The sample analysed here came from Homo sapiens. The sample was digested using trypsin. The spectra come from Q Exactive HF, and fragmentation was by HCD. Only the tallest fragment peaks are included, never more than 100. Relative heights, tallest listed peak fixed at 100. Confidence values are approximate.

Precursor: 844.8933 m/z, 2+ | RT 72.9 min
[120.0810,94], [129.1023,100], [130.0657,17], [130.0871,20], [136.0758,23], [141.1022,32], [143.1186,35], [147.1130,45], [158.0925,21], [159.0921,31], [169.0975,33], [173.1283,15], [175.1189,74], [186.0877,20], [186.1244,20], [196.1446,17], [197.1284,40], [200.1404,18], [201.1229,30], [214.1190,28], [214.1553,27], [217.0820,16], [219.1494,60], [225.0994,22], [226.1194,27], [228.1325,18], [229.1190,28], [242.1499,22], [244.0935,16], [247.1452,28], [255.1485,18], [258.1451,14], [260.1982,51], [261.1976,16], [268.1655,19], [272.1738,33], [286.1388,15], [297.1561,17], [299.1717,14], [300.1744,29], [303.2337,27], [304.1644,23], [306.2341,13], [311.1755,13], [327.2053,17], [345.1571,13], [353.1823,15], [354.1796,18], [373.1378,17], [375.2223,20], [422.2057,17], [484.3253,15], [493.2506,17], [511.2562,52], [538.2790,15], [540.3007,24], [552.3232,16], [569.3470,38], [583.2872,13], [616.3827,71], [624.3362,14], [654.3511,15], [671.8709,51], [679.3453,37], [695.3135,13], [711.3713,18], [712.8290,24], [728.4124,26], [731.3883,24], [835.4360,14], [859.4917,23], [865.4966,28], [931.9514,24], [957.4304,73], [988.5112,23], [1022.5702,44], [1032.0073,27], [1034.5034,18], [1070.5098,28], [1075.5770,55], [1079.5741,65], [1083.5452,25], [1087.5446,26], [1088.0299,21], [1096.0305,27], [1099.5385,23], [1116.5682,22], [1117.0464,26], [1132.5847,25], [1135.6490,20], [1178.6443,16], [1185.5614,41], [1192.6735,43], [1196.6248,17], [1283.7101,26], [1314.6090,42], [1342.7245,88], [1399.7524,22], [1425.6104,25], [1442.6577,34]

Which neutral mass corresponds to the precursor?
Take the m/z, subtract 1.00728, multiply what remains by 2, and you get 1687.772 Da.

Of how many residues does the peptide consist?
The peptide is 13 residues long.

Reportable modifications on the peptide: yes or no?
Negative.

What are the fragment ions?
* 120.0810 = imm. F
* 175.1189 = y1
* 957.4304 = y7
* 219.1494 = a2
* 1314.6090 = y10
* 1185.5614 = y9
* 679.3453 = y5
* 1442.6577 = y11
* 247.1452 = b2
* 1070.5098 = y8
* 1425.6104 = y11-NH3
* 712.8290 = y11-H2O++
* 304.1644 = y2
* 136.0758 = imm. Y
* 158.0925 = y1-NH3
* 373.1378 = internal QED

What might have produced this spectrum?
FVQEDIYDEFVER [99%]

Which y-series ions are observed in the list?
y1, y2, y5, y7, y8, y9, y10 and y11.